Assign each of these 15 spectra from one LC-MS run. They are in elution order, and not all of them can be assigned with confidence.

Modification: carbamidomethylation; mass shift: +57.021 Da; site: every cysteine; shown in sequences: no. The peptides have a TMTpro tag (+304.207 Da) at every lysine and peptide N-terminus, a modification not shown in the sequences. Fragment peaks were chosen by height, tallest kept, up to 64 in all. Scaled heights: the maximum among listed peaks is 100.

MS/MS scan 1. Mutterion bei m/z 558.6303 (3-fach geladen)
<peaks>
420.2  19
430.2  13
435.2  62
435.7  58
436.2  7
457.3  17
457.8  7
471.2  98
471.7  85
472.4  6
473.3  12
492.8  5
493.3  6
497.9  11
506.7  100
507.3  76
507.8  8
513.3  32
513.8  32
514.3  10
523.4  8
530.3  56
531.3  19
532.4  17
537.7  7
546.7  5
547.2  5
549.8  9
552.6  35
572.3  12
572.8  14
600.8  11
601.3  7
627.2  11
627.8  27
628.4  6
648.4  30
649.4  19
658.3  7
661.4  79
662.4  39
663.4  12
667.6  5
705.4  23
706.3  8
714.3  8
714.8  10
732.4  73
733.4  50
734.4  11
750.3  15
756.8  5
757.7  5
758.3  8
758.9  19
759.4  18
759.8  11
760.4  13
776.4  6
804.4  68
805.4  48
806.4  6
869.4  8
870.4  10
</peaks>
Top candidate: DVEGVHAMGGGLAR via the M+1 peak
Confidence: almost certain, 99%
Calculated mass: 1671.8687 Da
Annotation:
ion	m/z
y5	473.3
y6	530.3
y7	661.4
y8	732.4
y9	869.4
y9++	435.2
y11++	513.3
y13++	627.8
b1	420.2
b3	648.4
b4	705.4
b5	804.4
b6++	471.2
b7++	506.7
b8++	572.3
b9++	600.8
precursor-H2O+++	552.6
y6 13C	531.3
y7 13C	662.4
b4 13C	706.3

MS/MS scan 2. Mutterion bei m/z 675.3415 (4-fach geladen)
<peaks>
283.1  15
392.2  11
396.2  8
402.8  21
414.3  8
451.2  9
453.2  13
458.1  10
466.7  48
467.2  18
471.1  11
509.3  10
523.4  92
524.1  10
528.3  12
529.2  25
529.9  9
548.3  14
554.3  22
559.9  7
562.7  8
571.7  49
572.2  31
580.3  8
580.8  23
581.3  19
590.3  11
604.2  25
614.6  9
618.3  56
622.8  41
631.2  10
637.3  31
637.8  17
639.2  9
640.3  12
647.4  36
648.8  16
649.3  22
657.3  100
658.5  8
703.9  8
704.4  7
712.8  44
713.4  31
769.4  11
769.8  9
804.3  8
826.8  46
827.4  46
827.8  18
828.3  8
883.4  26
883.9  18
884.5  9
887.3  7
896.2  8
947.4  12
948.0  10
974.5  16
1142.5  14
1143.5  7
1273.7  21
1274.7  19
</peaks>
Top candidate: ATAQQQIDIPGQPASDDQPAGER via the M+1 peak
Confidence: almost certain, 99%
Calculated mass: 2696.3326 Da
Annotation:
ion	m/z
y5	529.2
y6	657.3
y8	887.3
y9	974.5
y11	1142.5
y11++	571.7
y14++	712.8
y17++	883.4
y18++	947.4
b3	548.3
b5	804.3
b9	1273.7
y6-H2O	639.2
y6-NH3	640.3
y11-H2O++	562.7
y10++ or b7++	523.4
y15++ or b12-H2O++	769.4
y16++ or b13++	826.8
y6 13C	658.5
b9 13C	1274.7

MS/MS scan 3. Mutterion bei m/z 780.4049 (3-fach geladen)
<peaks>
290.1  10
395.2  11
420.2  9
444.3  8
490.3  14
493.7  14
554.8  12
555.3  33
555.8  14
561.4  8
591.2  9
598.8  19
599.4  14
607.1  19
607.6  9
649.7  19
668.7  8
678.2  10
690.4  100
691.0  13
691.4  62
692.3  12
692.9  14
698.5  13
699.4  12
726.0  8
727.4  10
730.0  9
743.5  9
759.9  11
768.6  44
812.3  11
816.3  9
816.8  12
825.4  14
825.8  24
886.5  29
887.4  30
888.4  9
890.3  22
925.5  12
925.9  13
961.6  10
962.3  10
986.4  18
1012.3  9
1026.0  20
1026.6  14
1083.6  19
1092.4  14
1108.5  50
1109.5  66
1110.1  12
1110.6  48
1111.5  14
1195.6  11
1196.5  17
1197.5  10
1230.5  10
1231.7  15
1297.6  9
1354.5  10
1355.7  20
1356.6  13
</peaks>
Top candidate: DN(+0.98)GVPVVGTSPEAIHAAEDR
Confidence: about even, 50%
Next best: DNGVPVVGTSPEAIHAAEDR via the M+1 peak (about even, 40%)
Either deamidation, or the instrument picked a heavier isotope.
Annotation, assuming the first:
ion	m/z
y2	290.1
y4	490.3
y5	561.4
y10	1108.5
y10++	554.8
y11	1195.6
y11++	598.8
y16++	825.4
b1	420.2
b6	887.4
b10	1231.7
b15++	890.3
b16++	925.5
b18++	1026.0
b8-NH3	1026.6
b6 13C	888.4

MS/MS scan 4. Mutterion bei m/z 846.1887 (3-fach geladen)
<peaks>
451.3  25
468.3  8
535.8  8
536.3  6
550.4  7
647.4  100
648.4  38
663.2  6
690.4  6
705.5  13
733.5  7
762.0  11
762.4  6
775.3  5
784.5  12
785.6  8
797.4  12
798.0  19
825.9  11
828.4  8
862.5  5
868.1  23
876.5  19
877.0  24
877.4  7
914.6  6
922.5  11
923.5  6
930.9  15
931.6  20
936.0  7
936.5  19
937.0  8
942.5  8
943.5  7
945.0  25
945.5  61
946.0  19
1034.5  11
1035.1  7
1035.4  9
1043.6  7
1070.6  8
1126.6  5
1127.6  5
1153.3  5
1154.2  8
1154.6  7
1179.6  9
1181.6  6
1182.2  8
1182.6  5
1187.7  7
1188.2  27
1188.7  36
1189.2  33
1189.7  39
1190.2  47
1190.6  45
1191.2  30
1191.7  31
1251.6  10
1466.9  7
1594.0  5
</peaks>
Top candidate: YGIKPLELAGTHPVK via the M+1 peak
Confidence: almost certain, 99%
Calculated mass: 2534.5406 Da
Annotation:
ion	m/z
y1	451.3
y2	550.4
y3	647.4
y4	784.5
y6	942.5
y8	1126.6
y11++	733.5
b1	468.3
b4	1070.6
b4++	535.8
b7++	705.5
b8++	762.0
b9	1594.0
b9++	798.0
b10++	825.9
b11++	877.0
b12++	945.5
b12-H2O++ or b12-NH3++	936.5
y3 13C	648.4
y4 13C	785.6

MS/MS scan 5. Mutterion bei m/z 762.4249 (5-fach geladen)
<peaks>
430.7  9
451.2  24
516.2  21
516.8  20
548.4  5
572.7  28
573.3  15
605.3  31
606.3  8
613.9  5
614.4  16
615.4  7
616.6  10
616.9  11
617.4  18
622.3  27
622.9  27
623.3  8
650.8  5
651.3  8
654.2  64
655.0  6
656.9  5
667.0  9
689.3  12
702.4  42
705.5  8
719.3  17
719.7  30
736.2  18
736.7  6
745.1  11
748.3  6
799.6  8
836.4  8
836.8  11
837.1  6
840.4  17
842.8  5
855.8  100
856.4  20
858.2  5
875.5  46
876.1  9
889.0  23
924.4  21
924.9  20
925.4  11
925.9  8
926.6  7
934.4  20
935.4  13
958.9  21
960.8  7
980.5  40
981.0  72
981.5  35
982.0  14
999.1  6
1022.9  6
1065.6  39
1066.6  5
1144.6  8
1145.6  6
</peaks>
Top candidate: VGENDDPLVGDKPFKVPSADAEYK via the M+1 peak
Confidence: highly likely, 85%
Next best: VGEN(+0.98)DDPLVGDKPFKVPSADAEYK (less likely, 5%)
Either deamidation, or the instrument picked a heavier isotope.
Calculated mass: 3806.0884 Da
Annotation, assuming the first:
ion	m/z
y1	451.2
y2	614.4
y12++	981.0
y12+++	654.2
y15+++	855.8
y18+++	958.9
b6	934.4
b8	1144.6
b12++	924.9
b16+++	875.5
b22+++	1065.6
y2 13C	615.4
b6 13C	935.4
b8 13C	1145.6

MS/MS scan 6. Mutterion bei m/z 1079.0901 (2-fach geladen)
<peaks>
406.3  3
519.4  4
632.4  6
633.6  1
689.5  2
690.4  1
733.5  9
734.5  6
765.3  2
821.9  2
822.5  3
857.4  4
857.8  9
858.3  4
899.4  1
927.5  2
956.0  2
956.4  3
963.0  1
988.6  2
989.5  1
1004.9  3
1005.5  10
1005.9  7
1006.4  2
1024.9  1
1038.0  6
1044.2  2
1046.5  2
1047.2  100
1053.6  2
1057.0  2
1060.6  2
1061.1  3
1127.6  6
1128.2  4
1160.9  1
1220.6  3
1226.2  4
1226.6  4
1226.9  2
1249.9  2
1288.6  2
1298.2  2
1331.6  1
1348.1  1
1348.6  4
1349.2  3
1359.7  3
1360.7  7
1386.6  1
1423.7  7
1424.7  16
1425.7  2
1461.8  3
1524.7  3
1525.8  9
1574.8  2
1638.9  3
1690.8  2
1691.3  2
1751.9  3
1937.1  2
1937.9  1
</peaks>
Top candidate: TLLTPSAVGATSGFM(+15.99)GVAR via the M+1 peak
Confidence: more likely than not, 75%
Next best: something unlisted (less likely, 25%)
Annotation:
ion	m/z
y15	1423.7
y16	1524.7
b1	406.3
b2	519.4
b3	632.4
b4	733.5
b7	988.6
y8-H2O	822.5
b9-NH3	1127.6
b3 13C	633.6
b7 13C	989.5

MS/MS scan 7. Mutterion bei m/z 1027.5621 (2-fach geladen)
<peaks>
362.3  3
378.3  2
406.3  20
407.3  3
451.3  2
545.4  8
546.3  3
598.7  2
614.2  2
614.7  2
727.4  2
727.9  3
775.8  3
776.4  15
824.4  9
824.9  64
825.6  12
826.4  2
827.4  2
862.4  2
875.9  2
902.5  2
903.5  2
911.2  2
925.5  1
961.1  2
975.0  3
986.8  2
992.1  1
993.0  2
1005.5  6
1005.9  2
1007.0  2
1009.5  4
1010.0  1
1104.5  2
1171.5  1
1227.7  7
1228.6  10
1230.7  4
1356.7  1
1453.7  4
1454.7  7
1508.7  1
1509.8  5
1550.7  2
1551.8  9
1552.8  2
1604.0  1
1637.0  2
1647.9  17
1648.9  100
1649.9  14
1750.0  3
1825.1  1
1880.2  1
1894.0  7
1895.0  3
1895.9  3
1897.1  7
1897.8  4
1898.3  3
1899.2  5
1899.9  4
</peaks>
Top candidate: TPPPEPVEELDSAVLR via the M+1 peak
Confidence: highly likely, 85%
Next best: something unlisted (less likely, 15%)
Calculated mass: 2052.1064 Da
Annotation:
ion	m/z
y5	545.4
y8	902.5
y11	1227.7
y13	1453.7
y13++	727.9
y14	1550.7
y14++	776.4
y15	1647.9
y15++	824.9
b1	406.3
b5	826.4
b13-H2O	1648.9
a1	378.3
b1 13C	407.3
y5 13C	546.3
y8 13C	903.5
b13-H2O 13C	1649.9

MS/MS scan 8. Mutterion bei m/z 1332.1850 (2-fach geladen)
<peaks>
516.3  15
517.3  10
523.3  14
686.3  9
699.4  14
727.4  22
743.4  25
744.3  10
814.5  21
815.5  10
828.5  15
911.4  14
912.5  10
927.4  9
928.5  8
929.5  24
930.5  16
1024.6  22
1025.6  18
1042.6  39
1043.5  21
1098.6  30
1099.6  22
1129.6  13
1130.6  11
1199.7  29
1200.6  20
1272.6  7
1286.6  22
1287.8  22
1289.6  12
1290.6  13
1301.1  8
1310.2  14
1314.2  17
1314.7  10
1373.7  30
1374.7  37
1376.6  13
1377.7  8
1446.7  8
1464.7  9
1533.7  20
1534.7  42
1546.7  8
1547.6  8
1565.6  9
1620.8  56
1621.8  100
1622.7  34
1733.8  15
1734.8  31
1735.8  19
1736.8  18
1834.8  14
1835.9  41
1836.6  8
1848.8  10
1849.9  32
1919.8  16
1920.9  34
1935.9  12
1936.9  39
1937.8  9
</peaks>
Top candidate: AFGFTTLSCSSTGNLAGAVGAAAAR via the M+1 peak
Confidence: almost certain, 99%
Calculated mass: 2661.3505 Da
Annotation:
ion	m/z
y6	516.3
y8	686.3
y9	743.4
y10	814.5
y11	927.4
y13	1098.6
y14	1199.7
y15	1286.6
y16	1373.7
y17	1533.7
y18	1620.8
y19	1733.8
y20	1834.8
y21	1935.9
b2	523.3
b4	727.4
b5	828.5
b6	929.5
b7	1042.6
b8	1129.6
b9	1289.6
b10	1376.6
b13	1621.8
b15	1848.8
b16	1919.8
b6-H2O	911.4
b9-NH3	1272.6
b11-NH3	1446.7
b12-H2O	1546.7
a4	699.4
b7-H2O or y12-NH3	1024.6
y9 13C	744.3
y10 13C	815.5
b6 13C	930.5
b7 13C	1043.5
y13 13C	1099.6
b8 13C	1130.6
y14 13C	1200.6
y15 13C	1287.8
b10 13C	1377.7
b12-H2O 13C	1547.6
b13 13C	1622.7

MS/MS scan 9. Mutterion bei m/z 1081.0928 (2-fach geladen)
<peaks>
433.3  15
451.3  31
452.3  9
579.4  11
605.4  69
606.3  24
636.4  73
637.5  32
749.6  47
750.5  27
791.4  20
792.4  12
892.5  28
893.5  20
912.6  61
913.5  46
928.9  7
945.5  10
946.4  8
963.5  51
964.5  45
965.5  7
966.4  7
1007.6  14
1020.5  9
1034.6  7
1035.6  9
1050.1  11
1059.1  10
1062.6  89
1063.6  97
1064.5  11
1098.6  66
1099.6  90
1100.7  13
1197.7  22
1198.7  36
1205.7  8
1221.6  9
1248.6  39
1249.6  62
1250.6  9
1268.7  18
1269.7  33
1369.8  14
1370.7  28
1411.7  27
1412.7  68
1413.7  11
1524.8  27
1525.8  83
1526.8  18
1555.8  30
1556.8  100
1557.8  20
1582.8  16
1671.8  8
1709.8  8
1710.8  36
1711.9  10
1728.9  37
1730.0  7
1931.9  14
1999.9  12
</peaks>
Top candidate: QGDWTAVWYLGQK via the M+1 peak
Confidence: almost certain, 99%
Calculated mass: 2159.1661 Da
Annotation:
ion	m/z
y1	451.3
y2	579.4
y3	636.4
y4	749.6
y5	912.6
y6	1098.6
y7	1197.7
y8	1268.7
y9	1369.8
y10	1555.8
b1	433.3
b3	605.4
b4	791.4
b5	892.5
b6	963.5
b7	1062.6
b8	1248.6
b9	1411.7
b10	1524.8
b12	1709.8
b6-H2O	945.5
a7	1034.6
y1 13C	452.3
b3 13C	606.3
y3 13C	637.5
y4 13C	750.5
b4 13C	792.4
b5 13C	893.5

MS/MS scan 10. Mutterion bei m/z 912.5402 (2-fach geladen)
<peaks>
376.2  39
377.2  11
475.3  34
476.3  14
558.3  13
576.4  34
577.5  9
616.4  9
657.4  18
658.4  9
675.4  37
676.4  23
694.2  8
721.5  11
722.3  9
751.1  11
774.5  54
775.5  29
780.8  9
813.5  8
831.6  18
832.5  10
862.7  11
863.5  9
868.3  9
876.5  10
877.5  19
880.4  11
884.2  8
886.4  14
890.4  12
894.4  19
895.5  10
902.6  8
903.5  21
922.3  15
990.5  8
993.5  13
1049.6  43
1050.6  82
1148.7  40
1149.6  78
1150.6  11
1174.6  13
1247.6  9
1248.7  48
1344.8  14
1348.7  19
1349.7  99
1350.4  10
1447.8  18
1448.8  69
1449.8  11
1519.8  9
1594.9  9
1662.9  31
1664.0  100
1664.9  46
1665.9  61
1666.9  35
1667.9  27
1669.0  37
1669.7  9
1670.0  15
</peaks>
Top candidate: AVTVVGASLAGLYAAR via the M+1 peak
Confidence: almost certain, 99%
Calculated mass: 1822.0637 Da
Annotation:
ion	m/z
y7	721.5
y11	1049.6
y12	1148.7
y13	1247.6
y14	1348.7
y15	1447.8
b1	376.2
b2	475.3
b3	576.4
b4	675.4
b5	774.5
b6	831.6
b7	902.6
b3-H2O	558.3
b4-H2O	657.4
b6-H2O	813.5
b1 13C	377.2
b2 13C	476.3
b3 13C	577.5
b4-H2O 13C	658.4
b5 13C	775.5
b6 13C	832.5

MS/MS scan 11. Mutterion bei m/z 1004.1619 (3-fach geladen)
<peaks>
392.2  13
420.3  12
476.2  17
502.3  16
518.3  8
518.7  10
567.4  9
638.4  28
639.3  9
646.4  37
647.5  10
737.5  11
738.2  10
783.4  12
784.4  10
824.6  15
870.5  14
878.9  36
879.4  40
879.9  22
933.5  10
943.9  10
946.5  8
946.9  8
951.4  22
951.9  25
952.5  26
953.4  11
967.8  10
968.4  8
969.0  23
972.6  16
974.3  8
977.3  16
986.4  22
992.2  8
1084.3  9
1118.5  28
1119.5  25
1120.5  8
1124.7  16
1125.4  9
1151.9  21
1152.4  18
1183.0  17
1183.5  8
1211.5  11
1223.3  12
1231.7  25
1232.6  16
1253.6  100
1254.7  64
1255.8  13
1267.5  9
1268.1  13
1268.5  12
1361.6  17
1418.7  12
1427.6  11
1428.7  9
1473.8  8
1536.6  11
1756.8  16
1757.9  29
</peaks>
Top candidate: DFAWQTAEPADLELN(+0.98)GYHGIGPFR via the M+1 peak
Confidence: highly likely, 90%
Calculated mass: 3008.4629 Da
Annotation:
ion	m/z
y4	476.2
y6	646.4
y7	783.4
y8	946.5
y9++	502.3
y10	1118.5
y11	1231.7
y13	1473.8
y13++	737.5
y16	1756.8
y16++	879.4
y17++	943.9
b1	420.3
b2	567.4
b3	638.4
b5	952.5
b7	1124.7
b8	1253.6
b11	1536.6
b14++	946.9
b18++	1183.0
b19++	1211.5
b20++	1268.1
a1 or y7++	392.2
b3 13C	639.3
y6 13C	647.5
b5 13C	953.4
y10 13C	1119.5
y11 13C	1232.6
b8 13C	1254.7

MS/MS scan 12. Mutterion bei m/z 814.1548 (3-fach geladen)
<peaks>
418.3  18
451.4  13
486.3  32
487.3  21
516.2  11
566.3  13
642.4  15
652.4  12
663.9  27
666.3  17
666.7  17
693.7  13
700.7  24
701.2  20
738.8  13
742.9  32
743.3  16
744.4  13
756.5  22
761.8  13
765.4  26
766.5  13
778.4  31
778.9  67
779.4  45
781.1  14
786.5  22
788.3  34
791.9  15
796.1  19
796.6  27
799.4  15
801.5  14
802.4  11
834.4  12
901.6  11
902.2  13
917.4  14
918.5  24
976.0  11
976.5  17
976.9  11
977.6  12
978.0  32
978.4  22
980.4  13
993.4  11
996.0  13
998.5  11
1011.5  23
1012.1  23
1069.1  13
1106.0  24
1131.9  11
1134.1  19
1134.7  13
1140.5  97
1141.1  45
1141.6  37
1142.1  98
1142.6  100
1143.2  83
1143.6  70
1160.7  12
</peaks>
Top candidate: LAYLSQEVAELKPTLR via the M+1 peak
Confidence: almost certain, 99%
Calculated mass: 2438.4394 Da
Annotation:
ion	m/z
y4	486.3
y5	918.5
y7	1160.7
y14++	976.0
y15++	1011.5
b1	418.3
b3	652.4
b4	765.4
b6	980.4
b12++	978.0
b5-H2O	834.4
b4 13C	766.5

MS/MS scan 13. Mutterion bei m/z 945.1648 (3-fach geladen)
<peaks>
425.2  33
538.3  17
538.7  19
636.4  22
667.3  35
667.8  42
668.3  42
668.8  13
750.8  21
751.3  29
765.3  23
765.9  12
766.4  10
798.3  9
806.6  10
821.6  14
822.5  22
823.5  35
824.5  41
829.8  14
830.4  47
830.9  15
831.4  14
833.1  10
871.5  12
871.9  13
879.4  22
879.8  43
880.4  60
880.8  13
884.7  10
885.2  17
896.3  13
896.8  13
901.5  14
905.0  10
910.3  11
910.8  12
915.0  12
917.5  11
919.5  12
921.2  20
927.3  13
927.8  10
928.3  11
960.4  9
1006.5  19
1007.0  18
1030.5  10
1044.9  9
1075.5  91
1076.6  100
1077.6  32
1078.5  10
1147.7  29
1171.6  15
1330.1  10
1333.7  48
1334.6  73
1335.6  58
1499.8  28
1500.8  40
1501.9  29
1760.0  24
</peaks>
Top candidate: AGMFLAM(+15.99)QYPVEVPGVSVSNFLR via the M+1 peak
Confidence: more likely than not, 75%
Next best: AGMFLAM(+15.99)Q(+0.98)YPVEVPGVSVSNFLR (less likely, 10%); something unlisted (less likely, 15%)
Either deamidation, or the instrument picked a heavier isotope.
Annotation, assuming the first:
ion	m/z
y5	636.4
y7	822.5
y10	1075.5
y10++	538.3
y14	1499.8
y14++	750.8
y16++	896.3
b5	824.5
b9	1333.7
b11++	765.3
b12++	830.4
b13++	879.8
b16++	1006.5
b22++	1330.1

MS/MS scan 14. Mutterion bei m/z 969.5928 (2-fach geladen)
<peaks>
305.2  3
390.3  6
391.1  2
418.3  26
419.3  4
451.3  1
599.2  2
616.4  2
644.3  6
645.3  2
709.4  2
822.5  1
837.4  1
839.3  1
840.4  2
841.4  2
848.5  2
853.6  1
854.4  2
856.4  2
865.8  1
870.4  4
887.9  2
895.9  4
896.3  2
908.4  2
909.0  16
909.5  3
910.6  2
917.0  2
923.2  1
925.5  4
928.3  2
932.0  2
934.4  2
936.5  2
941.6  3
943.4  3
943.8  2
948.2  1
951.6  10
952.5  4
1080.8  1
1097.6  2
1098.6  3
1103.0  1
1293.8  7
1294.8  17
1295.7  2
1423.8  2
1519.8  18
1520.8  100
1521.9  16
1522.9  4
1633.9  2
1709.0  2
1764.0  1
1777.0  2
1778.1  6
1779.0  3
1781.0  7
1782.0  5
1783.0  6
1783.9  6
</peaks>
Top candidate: LPEPVENLLLVAGLR via the M+1 peak
Confidence: more likely than not, 70%
Next best: something unlisted (less likely, 30%)
Annotation:
ion	m/z
y10	1097.6
y12	1293.8
y14	1519.8
b1	418.3
b3	644.3
b5-H2O	822.5
a1	390.3
a3	616.4
a6	941.6
b6-H2O or y9-NH3	951.6
b1 13C	419.3
b3 13C	645.3

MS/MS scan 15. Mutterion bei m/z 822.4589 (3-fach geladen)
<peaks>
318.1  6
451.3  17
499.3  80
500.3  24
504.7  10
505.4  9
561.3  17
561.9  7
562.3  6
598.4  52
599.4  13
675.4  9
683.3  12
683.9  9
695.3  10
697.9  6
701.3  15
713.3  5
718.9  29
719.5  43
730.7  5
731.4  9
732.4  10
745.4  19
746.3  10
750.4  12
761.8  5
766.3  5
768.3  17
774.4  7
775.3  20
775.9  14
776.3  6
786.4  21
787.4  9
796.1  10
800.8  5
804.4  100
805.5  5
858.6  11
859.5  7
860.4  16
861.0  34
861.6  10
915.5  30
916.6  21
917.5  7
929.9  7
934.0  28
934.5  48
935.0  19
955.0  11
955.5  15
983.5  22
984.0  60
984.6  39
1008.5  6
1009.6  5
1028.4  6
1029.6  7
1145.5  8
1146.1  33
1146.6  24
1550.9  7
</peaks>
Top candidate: FPVFAAALDEALGLM(+15.99)VPQVR via the M+1 peak
Confidence: highly likely, 90%
Calculated mass: 2463.3520 Da
Annotation:
ion	m/z
y4	499.3
y5	598.4
y6	745.4
y7	858.6
y8	915.5
y9	1028.4
b7	1008.5
b8++	561.3
b10++	683.3
b11++	718.9
b12++	775.3
b13++	804.4
b14++	861.0
b15++	934.5
b16++	984.0
b19++	1146.1
y4 13C	500.3
y5 13C	599.4
y6 13C	746.3
y7 13C	859.5
y8 13C	916.6
b7 13C	1009.6

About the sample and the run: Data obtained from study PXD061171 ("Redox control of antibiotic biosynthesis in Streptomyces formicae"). Sample origin: Streptomyces formicae. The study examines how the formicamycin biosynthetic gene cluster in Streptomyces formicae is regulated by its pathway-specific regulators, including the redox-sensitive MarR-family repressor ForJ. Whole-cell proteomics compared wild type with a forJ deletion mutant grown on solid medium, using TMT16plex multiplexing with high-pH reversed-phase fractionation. Sample conditions: material: whole-cell biomass; medium: SFM agar; time: 5 days growth. Proteolytic enzyme: trypsin. Instrument = Orbitrap Eclipse; fragmentation = CID. Expect fragment mass errors of up to 0.5 m/z.